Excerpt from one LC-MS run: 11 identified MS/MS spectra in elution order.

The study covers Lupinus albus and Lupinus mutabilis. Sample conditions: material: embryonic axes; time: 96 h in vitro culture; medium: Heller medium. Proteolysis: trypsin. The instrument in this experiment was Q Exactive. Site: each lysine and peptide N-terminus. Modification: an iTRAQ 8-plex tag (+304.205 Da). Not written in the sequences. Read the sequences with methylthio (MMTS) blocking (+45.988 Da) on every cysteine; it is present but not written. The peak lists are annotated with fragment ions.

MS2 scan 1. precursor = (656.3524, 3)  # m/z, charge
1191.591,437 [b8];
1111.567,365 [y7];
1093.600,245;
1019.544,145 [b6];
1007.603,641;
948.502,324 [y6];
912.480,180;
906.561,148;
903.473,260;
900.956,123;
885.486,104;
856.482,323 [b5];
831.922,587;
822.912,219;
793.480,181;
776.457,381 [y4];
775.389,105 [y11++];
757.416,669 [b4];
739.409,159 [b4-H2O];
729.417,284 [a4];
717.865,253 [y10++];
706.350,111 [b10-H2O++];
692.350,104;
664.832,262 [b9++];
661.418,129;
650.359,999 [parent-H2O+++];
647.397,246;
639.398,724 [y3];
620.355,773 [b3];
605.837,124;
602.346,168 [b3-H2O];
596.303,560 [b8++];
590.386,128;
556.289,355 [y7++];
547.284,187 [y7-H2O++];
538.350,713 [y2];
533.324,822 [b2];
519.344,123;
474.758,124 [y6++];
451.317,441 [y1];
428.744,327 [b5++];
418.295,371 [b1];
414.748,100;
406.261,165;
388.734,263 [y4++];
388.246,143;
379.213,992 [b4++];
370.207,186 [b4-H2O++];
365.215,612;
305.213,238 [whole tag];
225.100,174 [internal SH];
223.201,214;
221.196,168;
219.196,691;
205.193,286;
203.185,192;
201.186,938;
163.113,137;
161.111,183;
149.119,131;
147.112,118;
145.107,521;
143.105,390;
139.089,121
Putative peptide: LDSHVYGDHTSK
ID confidence: 0.99
Precursor mass error: -0.8 ppm; Share of listed intensity explained: 59%; Protein: Lipoxygenase (Lalb_Chr22g0351931, A0A6A4NE44); Residues the ladder does not order: G7-D8

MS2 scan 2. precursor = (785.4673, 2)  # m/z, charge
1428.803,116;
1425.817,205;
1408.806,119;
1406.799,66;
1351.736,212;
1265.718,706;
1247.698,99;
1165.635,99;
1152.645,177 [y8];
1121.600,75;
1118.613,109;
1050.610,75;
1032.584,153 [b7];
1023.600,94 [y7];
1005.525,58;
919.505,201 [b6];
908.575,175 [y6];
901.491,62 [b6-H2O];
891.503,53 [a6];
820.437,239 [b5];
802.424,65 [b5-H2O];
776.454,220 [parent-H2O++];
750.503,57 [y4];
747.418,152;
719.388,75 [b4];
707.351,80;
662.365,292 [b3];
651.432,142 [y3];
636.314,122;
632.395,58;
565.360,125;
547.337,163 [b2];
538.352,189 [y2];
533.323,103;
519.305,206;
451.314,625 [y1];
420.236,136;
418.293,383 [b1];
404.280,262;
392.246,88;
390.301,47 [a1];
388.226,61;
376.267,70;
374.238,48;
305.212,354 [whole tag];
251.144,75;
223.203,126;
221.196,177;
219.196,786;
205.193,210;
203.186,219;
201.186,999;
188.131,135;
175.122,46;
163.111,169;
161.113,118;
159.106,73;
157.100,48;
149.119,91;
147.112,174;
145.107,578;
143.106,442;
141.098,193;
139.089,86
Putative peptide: LEDGTVISK
ID confidence: 0.99
Precursor mass error: -2.2 ppm; Share of listed intensity explained: 31%; Residues the ladder does not order: none

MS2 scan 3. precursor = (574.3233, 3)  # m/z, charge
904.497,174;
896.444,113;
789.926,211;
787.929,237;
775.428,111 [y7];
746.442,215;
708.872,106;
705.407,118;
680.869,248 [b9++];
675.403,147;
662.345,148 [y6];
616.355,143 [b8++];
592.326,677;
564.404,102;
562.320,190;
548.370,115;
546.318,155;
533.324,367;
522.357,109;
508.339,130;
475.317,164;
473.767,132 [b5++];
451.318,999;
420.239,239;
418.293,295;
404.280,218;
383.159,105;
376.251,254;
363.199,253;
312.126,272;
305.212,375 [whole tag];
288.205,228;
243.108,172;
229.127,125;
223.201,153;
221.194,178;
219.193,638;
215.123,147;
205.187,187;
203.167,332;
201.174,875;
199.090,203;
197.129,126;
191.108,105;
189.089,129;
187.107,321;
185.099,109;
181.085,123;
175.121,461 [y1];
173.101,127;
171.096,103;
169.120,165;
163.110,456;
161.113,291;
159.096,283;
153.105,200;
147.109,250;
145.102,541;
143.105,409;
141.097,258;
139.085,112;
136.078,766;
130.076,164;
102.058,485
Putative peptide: QIRDEITAEVSR
ID confidence: 0.90
Precursor mass error: +3.4 ppm; Share of listed intensity explained: 10%; Protein: Putative methylenetetrahydrofolate dehydrogenase (NADP(+)), Methenyltetrahydrofolate cyclohydrolase (Lalb_Chr04g0256731, A0A6A4QPV7); Residues the ladder does not order: Q1-E5, T7-A8, V10-S11

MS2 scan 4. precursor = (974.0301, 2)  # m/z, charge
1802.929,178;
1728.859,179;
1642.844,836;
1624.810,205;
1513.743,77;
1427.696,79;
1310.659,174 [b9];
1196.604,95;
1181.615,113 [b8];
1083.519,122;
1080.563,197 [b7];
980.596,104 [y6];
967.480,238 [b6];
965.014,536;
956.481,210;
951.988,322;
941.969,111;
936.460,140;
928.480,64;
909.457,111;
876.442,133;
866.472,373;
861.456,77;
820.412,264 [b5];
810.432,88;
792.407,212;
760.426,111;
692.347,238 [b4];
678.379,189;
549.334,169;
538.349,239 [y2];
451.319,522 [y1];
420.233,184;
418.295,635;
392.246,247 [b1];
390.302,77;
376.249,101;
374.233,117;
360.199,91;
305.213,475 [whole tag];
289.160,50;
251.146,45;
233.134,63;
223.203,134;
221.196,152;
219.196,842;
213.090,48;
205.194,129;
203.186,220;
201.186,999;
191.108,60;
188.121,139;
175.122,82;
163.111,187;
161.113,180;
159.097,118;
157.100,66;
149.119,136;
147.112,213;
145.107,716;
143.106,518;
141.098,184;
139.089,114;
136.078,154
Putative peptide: SGNEQFLTEVSK
ID confidence: 0.90
Precursor mass error: -5.8 ppm; Share of listed intensity explained: 20%; Protein: Dolichyl-diphosphooligosaccharide--protein glycosyltransferase 48 kDa subunit (LLUT_LOCUS30284, A0AAV1Y5F5); Residues the ladder does not order: G2-E4

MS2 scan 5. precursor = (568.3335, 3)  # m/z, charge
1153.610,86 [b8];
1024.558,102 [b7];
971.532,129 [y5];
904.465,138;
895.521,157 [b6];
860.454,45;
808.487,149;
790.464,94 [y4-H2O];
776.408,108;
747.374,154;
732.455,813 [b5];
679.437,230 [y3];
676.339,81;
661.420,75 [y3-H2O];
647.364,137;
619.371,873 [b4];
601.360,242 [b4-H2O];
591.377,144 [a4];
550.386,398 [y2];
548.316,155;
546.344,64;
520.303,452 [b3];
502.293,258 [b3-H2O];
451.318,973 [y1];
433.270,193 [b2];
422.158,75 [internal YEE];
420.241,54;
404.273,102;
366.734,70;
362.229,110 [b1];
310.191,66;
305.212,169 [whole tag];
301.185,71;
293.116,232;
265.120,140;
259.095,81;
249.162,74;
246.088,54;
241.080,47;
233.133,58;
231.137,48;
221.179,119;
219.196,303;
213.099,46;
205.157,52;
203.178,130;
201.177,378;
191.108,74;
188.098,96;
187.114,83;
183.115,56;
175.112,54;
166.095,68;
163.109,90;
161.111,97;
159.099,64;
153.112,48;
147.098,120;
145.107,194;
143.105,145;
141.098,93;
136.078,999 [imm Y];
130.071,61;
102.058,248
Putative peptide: GASVIYEEVK
ID confidence: 0.99
Precursor mass error: +1.4 ppm; Share of listed intensity explained: 58%; Residues the ladder does not order: none

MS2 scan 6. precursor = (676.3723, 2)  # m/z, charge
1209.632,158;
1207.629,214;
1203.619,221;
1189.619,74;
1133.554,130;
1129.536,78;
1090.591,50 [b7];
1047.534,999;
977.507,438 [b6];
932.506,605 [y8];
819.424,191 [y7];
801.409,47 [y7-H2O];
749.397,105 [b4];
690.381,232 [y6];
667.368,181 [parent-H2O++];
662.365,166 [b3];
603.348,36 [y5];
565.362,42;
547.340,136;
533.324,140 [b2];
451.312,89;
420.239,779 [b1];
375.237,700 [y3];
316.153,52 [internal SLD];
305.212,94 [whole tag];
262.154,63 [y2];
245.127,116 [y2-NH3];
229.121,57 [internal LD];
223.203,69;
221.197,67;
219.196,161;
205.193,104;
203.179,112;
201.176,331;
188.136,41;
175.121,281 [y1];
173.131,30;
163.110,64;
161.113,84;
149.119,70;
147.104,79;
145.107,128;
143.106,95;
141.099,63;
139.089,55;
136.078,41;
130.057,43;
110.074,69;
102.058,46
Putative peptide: DIESLDLSR
ID confidence: 0.99
Precursor mass error: +0.2 ppm; Share of listed intensity explained: 53%; Protein: UDP-N-acetylglucosamine pyrophosphorylase (LLUT_LOCUS25829, A0AAV1XSW8); Residues the ladder does not order: L5-D6

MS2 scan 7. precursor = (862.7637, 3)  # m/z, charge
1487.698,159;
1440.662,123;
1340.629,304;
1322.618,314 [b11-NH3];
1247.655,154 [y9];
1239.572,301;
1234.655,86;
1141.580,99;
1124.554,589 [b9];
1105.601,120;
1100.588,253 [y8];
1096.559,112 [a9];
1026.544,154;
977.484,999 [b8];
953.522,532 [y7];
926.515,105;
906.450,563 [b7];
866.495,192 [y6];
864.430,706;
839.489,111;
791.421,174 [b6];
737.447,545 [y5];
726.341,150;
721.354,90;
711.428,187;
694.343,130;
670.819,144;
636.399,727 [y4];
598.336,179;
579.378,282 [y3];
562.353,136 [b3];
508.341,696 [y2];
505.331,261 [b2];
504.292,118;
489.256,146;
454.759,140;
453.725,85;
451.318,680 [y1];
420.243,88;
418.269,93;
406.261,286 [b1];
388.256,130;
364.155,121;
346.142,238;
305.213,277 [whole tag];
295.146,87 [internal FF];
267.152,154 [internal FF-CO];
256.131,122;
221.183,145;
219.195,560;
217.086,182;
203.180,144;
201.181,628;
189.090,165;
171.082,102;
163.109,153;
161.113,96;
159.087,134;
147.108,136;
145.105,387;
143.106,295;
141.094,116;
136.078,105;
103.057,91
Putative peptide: TVGGGDDAFNTFFSETGAGK
ID confidence: 0.90
Precursor mass error: -6.4 ppm; Share of listed intensity explained: 50%; Residues the ladder does not order: G4-D6, N10-T11

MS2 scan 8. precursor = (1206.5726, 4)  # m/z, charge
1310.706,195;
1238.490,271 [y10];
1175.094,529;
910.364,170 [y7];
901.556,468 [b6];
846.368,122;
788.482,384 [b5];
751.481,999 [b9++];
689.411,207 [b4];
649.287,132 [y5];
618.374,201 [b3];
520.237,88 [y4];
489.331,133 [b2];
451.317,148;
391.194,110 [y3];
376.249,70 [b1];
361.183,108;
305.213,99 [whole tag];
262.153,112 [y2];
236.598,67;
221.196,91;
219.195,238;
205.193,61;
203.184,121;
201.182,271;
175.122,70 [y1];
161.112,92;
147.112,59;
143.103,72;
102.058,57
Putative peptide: ALEAVLPAKPSSQLTDM[Oxidation]ELDECEETTLNDVNM[Oxidation]EEESR
ID confidence: 0.90
Precursor mass error: -0.6 ppm; Share of listed intensity explained: 61%; Protein: Uncharacterized protein (LLUT_LOCUS30002, A0AAV1Y4M8); Residues the ladder does not order: P7-K9, P10-L27, N28-V30, N31-M32

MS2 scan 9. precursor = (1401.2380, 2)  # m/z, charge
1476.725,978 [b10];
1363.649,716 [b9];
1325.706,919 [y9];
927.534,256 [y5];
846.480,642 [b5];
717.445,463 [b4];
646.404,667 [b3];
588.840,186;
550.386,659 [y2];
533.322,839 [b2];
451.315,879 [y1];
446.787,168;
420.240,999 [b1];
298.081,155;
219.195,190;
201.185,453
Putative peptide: DLIAESWDEIPDSVVYDVK
ID confidence: 0.99
Precursor mass error: -0.6 ppm; Share of listed intensity explained: 87%; Residues the ladder does not order: S6-E9, P11-V14, V15-D17

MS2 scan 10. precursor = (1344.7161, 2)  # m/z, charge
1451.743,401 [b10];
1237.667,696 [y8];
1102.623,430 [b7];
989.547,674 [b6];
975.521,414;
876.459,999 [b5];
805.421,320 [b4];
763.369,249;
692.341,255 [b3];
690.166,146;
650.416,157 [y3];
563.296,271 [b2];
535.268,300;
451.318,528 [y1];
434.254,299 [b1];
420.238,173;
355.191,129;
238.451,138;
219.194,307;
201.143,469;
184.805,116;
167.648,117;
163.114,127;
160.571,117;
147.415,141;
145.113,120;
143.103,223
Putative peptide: EEELALLYADPFDVEAQK
ID confidence: 0.99
Precursor mass error: +0.8 ppm; Share of listed intensity explained: 60%; Residues the ladder does not order: Y8-D10, P11-E15, A16-Q17

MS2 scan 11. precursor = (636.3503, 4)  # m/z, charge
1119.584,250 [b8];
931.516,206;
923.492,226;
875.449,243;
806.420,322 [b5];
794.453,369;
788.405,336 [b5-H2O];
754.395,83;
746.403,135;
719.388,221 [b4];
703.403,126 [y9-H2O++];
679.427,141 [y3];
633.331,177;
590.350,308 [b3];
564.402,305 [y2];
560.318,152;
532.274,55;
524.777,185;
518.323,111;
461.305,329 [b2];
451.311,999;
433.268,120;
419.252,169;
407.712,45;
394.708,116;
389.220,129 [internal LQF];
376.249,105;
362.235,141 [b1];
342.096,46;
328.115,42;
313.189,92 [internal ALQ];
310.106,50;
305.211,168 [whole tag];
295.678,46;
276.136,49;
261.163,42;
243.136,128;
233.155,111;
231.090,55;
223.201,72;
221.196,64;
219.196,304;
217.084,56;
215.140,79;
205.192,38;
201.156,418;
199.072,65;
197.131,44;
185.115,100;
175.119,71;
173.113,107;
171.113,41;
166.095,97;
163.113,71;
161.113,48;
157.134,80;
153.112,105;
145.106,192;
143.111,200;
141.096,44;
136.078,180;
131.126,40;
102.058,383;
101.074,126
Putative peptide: GVEESLEALQFLENDLK
ID confidence: 0.99
Precursor mass error: -2.6 ppm; Share of listed intensity explained: 29%; Protein: glutathione transferase (Lalb_Chr03g0042741, A0A6A5PFW6); Residues the ladder does not order: L6-A8, L9-N14, L16-K17